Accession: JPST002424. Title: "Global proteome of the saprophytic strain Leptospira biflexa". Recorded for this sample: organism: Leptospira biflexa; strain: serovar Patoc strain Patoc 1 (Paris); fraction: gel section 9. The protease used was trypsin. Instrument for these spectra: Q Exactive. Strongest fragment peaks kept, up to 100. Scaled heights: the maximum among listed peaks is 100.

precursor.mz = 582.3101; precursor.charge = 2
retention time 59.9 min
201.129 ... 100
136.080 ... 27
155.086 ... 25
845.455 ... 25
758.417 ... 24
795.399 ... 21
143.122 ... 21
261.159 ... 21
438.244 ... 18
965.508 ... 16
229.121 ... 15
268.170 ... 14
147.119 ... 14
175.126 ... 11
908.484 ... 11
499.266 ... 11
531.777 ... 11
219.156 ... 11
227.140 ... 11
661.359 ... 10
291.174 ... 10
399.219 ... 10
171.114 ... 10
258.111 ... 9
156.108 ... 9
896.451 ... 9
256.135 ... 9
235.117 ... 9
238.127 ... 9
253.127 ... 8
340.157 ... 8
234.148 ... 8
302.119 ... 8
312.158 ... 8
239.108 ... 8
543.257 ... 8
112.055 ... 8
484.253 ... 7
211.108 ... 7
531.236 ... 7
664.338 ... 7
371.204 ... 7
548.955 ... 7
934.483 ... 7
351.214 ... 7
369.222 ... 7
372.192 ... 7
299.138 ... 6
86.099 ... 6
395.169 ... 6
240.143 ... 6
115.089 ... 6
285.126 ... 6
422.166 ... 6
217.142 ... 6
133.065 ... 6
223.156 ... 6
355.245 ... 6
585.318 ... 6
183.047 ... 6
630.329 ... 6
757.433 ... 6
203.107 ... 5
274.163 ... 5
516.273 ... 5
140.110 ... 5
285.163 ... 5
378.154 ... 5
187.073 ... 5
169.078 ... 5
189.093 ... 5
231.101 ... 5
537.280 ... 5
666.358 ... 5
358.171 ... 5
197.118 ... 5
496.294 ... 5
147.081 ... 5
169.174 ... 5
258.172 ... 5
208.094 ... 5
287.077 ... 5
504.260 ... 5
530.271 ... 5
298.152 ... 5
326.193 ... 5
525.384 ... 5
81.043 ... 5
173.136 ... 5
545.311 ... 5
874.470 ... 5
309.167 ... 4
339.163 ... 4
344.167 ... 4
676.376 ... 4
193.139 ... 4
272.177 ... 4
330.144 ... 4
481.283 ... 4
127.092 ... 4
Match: TPGLEVEFGSK
ID confidence: high, 99%
Modified residues: none; Calculated mass: 1162.5870 Da; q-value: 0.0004; Observed mass: 1162.606 Da
Assigned peaks: y1 147.12 | y2 234.15 | y3 291.17 | y4 438.24 | y6 666.36 | y7 795.40 | y8 908.48 | y9 965.51 | y10^2 531.78 | b3 256.14 | b4 369.22 | b3-18 238.13 | b4-18 351.21 | a2 171.11 | immonium L/I 86.10